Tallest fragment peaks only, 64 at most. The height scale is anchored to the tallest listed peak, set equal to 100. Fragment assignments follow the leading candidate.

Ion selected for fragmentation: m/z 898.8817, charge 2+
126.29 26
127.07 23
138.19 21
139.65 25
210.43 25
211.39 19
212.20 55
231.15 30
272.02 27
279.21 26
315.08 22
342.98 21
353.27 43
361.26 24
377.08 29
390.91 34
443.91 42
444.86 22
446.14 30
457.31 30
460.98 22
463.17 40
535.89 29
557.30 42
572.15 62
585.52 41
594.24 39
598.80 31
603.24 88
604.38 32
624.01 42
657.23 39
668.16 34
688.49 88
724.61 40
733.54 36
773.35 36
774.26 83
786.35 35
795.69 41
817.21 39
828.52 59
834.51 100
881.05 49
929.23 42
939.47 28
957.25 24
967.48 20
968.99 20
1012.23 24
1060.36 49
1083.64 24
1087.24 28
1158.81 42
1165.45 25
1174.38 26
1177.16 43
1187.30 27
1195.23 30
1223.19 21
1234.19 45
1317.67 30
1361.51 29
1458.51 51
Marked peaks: 272.02 -> y2; 342.98 -> y3; 457.31 -> y4; 585.52 -> y5; 828.52 -> y7; 929.23 -> y8; 1060.36 -> y9; 1317.67 -> y11; 1083.64 -> b10; 361.26 -> b4-H2O
Likeliest peptide: SGSM[Oxidation]TEQMTNEQNAPR
Estimated probability: 95%
Chemical formula: C68H113N23O30S2
Calculated mass: 1795.7465 Da
Backbone bonds with an ion: 9 of 15
Protein match: MGC83495 protein (vwa5a.2.L, Q6IND5)
Location: 288-303
Species: Xenopus laevis
Precursor neutral mass: 1795.749 Da
Order not fixed by the main ion series: S1-T5, E6-Q7, P15-R16

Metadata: Organism(s): Xenopus laevis. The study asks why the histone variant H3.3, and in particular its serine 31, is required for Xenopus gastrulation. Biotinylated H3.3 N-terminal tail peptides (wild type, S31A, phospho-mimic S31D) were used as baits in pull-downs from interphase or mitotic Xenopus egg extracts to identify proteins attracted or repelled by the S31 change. Sample details: material: egg extract; extract: biotinylated H3.3 N-terminal tail peptide pull-down, streptavidin beads. The digesting enzyme was trypsin. Tandem mass spectra were obtained on Orbitrap Fusion by means of HCD fragmentation. Expect fragment mass errors of up to 0.5 m/z.